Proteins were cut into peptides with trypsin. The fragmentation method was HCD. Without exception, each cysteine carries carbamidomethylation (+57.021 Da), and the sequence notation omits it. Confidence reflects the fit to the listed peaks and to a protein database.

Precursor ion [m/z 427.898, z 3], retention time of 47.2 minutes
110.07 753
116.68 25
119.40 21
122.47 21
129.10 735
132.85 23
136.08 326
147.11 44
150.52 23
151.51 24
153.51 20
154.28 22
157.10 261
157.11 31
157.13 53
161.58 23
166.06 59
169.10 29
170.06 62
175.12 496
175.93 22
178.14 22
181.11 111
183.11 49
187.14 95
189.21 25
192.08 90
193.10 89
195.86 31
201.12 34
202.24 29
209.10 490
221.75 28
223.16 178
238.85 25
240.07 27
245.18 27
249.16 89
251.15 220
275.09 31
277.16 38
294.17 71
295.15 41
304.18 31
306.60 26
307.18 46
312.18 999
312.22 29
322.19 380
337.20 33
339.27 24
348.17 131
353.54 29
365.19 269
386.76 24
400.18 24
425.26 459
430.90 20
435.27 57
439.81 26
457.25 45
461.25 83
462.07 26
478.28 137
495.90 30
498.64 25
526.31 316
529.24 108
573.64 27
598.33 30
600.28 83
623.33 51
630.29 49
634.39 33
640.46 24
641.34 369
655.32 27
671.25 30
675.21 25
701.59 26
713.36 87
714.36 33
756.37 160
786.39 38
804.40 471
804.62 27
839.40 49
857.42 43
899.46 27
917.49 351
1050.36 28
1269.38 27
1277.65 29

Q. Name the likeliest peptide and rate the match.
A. [+43.0058]-LAHLYDTLHR (99%)

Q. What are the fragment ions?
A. y1 at 175.12; y2 at 312.18; y3 at 425.26; y4 at 526.31; y6 at 804.40; y7 at 917.49; b1 at 157.10; b3 at 365.19; b4 at 478.28; b5 at 641.34; b6 at 756.37; b7 at 857.42; y1-18 at 157.11; y2-18 at 294.17; y2-17 at 295.15; y6-18 at 786.39; y7-18 at 899.46; b5-18 at 623.33; b7-18 at 839.40; a1 at 129.10; a3 at 337.20; internal AH-28 at 181.11; internal AH at 209.10; internal HL-28 at 223.16; internal LY-28 at 249.16; internal HL at 251.15; internal LY at 277.16; internal AHL at 322.19; internal HLYD at 529.24; Imm-H at 110.07; Imm-Y at 136.08